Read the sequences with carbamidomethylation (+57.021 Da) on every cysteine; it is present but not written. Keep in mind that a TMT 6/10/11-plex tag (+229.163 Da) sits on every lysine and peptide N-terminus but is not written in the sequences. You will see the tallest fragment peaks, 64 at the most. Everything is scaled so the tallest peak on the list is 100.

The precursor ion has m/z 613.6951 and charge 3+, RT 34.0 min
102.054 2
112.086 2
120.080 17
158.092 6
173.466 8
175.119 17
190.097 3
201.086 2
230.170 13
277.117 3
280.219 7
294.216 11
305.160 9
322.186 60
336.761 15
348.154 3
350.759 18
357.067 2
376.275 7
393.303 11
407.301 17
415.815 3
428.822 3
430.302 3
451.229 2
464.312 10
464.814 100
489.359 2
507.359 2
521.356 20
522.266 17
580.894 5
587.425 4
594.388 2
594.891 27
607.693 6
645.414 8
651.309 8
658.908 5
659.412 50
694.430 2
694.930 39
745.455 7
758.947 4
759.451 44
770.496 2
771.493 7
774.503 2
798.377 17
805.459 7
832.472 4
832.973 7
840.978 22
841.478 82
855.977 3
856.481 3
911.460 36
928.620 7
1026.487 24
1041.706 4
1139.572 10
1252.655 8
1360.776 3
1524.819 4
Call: KLIDIFEAEFR (confidence 0.99)
Elemental formula: C81[13C]8H141N17[15N]2O22
Precursor mass error: -4.0 ppm
Intensity explained: 70%
Bond coverage: 10 of 10
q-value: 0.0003
Protein: Pseudouridine synthase RsuA/RluA-like domain-containing protein (CTHT_0046360, G0S9L9)
Residues: 125-135
Residues the ladder does not order: none
Peak annotations: 102.054 imm E, 112.086 imm R-NH3, 120.080 imm F, 158.092 y1-NH3, 175.119 y1, 201.086 internal-EA, 230.170 tag ion, 277.117 internal-FE, 294.216 b1 2+, 305.160 y2-NH3, 322.186 y2, 348.154 internal-FEA, 350.759 b2 2+, 407.301 b3 2+, 451.229 y3, 464.814 b4 2+, 521.356 b5 2+, 522.266 y4, 587.425 b1, 594.891 b6 2+, 607.693 prec-H2O 3+, 651.309 y5, 659.412 b7 2+, 694.930 b8 2+, 759.451 b9 2+, 798.377 y6, 911.460 y7, 928.620 b4, 1026.487 y8, 1041.706 b5, 1139.572 y9, 1252.655 y10

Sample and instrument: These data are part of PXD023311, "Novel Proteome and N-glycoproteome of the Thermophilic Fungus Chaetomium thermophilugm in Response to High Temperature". Source species: Thermochaetoides thermophila. Sample conditions: strain: CGMCC 3.17990; material: mycelium; medium: CCM medium; time: 3 days growth; temperature: 30, 50 and 55 °C mixed in one TMT set; fraction: 13. Protease used: trypsin. The mass spectrometer used was Q Exactive Plus, with HCD as the fragmentation method.